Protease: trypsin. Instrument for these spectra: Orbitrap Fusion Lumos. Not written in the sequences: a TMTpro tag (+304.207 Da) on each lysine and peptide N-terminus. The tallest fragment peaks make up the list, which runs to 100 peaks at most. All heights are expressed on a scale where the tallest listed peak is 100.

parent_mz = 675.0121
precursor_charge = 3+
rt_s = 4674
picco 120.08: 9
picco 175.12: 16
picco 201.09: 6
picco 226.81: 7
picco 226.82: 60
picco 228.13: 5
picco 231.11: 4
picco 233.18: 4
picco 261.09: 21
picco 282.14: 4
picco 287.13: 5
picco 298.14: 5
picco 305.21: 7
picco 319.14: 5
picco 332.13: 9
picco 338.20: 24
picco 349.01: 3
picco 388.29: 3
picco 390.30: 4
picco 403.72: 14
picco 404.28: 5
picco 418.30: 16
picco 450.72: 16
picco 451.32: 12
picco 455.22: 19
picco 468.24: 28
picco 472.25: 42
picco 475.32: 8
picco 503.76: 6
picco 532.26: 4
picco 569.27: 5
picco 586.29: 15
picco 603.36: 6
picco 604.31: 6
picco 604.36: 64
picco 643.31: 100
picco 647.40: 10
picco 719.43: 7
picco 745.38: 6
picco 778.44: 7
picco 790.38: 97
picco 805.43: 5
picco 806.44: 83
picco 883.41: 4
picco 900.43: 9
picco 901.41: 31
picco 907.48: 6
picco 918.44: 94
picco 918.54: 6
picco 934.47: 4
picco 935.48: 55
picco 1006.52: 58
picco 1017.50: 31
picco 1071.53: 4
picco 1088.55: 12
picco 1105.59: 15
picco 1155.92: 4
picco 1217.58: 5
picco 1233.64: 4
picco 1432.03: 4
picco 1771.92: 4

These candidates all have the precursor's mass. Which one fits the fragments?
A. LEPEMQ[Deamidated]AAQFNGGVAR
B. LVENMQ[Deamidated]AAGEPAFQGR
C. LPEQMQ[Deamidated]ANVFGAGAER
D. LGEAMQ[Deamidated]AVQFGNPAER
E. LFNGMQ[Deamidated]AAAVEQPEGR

D = LGEAMQ[Deamidated]AVQFGNPAER. Matching the b and y ions to the spectrum gives 2 for A, 2 for B, 2 for C, 17 for D and 3 for E.

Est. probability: 99%
Assigned peaks: y1 = 175.12; y4 = 472.25; y5 = 586.29; y6 = 643.31; y7 = 790.38; y8 = 918.44; y9 = 1017.50; y10 = 1088.55; y11 = 1217.58; b1 = 418.30; b2 = 475.32; b3 = 604.36; b5 = 806.44; b6 = 935.48; b7 = 1006.52; b8 = 1105.59; b9 = 1233.64; y2-NH3 = 287.13; y4-NH3 = 455.22; y5-NH3 = 569.27; y8-H2O = 900.43; y8-NH3 = 901.41; y8-H2O²⁺ = 450.72; a1 = 390.30; a5 = 778.44; a6 = 907.48; internal-EA = 201.09; internal-VQ = 228.13; internal-MQ[Deamidated] = 261.09; internal-PAE = 298.14; internal-FGN = 319.14; internal-EAM = 332.13; F immonium = 120.08; tag ion = 305.21